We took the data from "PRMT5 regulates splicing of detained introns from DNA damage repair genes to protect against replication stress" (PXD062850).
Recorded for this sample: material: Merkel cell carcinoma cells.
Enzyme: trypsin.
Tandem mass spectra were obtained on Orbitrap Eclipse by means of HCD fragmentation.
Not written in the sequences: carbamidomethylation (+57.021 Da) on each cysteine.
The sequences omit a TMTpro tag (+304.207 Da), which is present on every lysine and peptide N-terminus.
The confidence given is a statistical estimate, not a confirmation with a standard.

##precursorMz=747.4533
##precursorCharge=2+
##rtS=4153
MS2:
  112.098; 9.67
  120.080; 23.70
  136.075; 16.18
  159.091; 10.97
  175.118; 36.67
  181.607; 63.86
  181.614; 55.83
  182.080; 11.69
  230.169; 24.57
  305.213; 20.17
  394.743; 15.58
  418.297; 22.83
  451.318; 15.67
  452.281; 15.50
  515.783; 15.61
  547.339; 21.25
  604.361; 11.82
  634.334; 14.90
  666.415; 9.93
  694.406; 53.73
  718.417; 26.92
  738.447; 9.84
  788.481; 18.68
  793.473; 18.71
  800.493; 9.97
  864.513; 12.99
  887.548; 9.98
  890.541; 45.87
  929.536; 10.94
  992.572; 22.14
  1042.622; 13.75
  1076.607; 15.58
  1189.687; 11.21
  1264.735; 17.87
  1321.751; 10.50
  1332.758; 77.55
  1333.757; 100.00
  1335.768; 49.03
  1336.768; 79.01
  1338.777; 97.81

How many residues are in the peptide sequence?
10 residues.

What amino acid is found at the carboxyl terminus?
Arginine [R].

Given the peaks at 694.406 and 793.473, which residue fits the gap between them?
The gap amounts to 99.067; the matching residue is valine (V) at residue mass 99.068.

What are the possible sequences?
FLEVAQITLR (confident, 99%)

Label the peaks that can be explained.
* 175.118 = y1
* 800.493 = y7
* 929.536 = y8
* 1042.622 = y9
* 452.281 = b1
* 694.406 = b3
* 793.473 = b4
* 864.513 = b5
* 992.572 = b6
* 666.415 = a3
* 738.447 = prec-H2O 2+
* 120.080 = immonium F
* 305.213 = whole tag